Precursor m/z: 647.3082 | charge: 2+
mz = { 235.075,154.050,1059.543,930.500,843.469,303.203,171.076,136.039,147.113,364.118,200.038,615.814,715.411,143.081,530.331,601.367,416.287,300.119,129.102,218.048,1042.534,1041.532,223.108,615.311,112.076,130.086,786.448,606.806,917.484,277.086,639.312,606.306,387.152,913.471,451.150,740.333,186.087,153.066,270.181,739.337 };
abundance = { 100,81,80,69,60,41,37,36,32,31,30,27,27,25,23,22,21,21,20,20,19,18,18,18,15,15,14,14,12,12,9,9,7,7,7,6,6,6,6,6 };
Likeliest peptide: SM(+15.99)ESGANANLK(+27.99)K (prob. 90%)
PTMs: oxidation on M2 and formylation on K11
Calculated monoisotopic mass: 1292.6031 Da
Precursor error: -0.9 ppm
Cleavages seen: 10 of 11
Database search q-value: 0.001
Protein match: MotA/TolQ/ExbB proton channel family protein (CLI71_07610, A0A0H5B5E1)
Fragment ions: 235.08: b2 | 1059.54: y10 | 930.50: y9 | 843.47: y8 | 303.20: y2 | 171.08: b2-CH4SO | 147.11: y1 | 364.12: b3 | 615.81: precursor-CH4SO++ 13C | 715.41: y6 | 530.33: y4 | 601.37: y5 | 416.29: y3 | 300.12: b3-CH4SO | 129.10: y1-H2O | 1042.53: y10-H2O 13C | 1041.53: y10-H2O | 615.31: precursor-CH4SO++ | 130.09: y1-NH3 | 786.45: y7 | 277.09: int(M(+15.99)E) | 387.15: b4-CH4SO | 913.47: y9-NH3 | 451.15: b4 | 186.09: int(AN) | 270.18: int(LK(+27.99))

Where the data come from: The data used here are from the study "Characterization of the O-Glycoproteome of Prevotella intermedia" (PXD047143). The specimen is from Prevotella intermedia ATCC 25611 = DSM 20706. Sample conditions: strain: ATCC 25611. Proteins were subjected to digestion with trypsin. The instrument was Orbitrap Fusion Lumos.